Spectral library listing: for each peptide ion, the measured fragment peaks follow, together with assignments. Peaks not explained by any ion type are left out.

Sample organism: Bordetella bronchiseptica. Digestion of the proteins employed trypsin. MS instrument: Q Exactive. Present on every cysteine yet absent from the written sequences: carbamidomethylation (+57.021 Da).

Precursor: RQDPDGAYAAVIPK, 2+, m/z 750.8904
101.072,0.078 [immonium Q]
112.087,0.052 [immonium R-NH3]
129.102,0.433 [y1-H2O+]
130.086,0.183 [y1-NH3+]
136.076,0.321 [immonium Y]
147.113,0.287 [y1+]
226.155,0.223 [y2-H2O+]
244.166,1.000 [y2+]
285.164,0.048 [b2+]
357.249,0.072 [y3+]
400.194,0.383 [b3+]
487.720,0.145 [b9++]
612.274,0.113 [b5+]
740.327,0.154 [b7+]
903.395,0.095 [b8+]
974.432,0.108 [b9+]
1045.470,0.285 [b10+]
1116.544,0.157 [a11+]
1144.542,0.335 [b11+]
1229.625,0.281 [a12+]
1257.626,0.270 [b12+]
Assignment confidence: 0.99